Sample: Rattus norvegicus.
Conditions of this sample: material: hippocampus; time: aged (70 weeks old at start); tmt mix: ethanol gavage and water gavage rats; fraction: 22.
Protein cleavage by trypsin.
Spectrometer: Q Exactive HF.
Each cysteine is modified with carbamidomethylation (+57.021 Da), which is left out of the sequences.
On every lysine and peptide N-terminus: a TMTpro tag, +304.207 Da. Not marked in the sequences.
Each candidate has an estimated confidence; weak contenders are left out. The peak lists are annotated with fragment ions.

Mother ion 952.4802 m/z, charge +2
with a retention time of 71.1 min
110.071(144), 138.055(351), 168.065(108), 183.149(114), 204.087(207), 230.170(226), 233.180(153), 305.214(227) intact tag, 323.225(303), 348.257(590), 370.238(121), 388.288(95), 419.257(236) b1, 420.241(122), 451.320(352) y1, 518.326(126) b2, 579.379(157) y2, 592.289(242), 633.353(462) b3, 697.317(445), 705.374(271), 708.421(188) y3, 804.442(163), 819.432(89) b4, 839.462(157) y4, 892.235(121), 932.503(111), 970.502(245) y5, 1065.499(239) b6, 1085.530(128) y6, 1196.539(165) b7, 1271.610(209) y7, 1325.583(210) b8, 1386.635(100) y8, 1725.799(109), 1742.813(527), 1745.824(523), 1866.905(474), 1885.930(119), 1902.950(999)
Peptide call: NVDWDMMEQK
Posterior probability: 99%
Modified residues: only the fixed ones; Monoisotopic mass: 1902.9465 Da; Precursor error: -0.3 ppm; Matched intensity: 33%; Cleavages seen: 9 of 9; Measured neutral mass: 1902.946 Da; Residues the ladder does not order: none